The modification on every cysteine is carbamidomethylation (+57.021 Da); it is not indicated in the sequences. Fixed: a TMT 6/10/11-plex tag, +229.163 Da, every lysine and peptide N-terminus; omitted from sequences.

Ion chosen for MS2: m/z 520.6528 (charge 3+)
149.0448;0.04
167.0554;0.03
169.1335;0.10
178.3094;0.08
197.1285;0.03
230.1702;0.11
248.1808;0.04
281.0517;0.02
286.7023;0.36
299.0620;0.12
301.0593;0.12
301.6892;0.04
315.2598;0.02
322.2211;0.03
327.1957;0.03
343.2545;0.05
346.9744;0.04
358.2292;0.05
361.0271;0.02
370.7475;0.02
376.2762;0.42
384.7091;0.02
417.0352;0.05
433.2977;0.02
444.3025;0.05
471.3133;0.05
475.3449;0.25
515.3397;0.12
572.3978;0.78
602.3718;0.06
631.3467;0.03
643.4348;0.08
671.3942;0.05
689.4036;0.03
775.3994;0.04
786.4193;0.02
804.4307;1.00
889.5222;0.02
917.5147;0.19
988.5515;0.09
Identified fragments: 376.28 (y1), 475.34 (y2), 572.40 (y3), 286.70 (y3++), 643.43 (y4), 322.22 (y4++), 343.25 (b1), 444.30 (b2), 515.34 (b3), 602.37 (b4), 689.40 (b5), 804.43 (b6), 917.51 (b7), 988.55 (b8), 671.39 (b5-H2O), 786.42 (b6-H2O), 315.26 (a1), 889.52 (a7), 169.13 (internal PV-CO), 197.13 (internal PV), 230.17 (cleaved tag)
Best hit: ITASSDLAPVK
ID confidence: near certain, 99%
Mods: only the fixed ones | Elemental formula: C64[13C]8H124N14[15N]2O21 | Explained intensity: 82% | Bond coverage: 10 of 10 | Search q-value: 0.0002 | Stretches of unproven order: none

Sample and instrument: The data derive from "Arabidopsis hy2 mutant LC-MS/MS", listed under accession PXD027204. Material from Arabidopsis thaliana was analysed. The sample: strain: Col-4; material: seedlings; genotype: wild type; medium: half-strength Murashige and Skoog, 1% sucrose, agar; fraction: 5. Proteolytic enzyme: trypsin. Instrument: Orbitrap Fusion Lumos, HCD.